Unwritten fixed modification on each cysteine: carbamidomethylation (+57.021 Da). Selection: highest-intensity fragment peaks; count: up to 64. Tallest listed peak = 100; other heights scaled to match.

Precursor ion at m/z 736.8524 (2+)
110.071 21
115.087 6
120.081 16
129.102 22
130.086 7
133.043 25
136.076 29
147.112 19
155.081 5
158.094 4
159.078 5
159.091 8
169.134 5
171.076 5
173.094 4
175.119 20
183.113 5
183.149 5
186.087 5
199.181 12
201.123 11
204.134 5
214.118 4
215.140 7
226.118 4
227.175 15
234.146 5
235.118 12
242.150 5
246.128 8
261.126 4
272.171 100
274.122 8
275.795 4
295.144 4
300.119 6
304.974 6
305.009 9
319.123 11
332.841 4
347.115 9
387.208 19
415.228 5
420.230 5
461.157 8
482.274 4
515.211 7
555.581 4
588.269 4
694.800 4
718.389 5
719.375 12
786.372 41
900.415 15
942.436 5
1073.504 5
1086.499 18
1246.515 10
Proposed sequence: no confident match

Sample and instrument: For digestion, trypsin was used. Fragmentation: HCD; instrument: Q Exactive HF-X.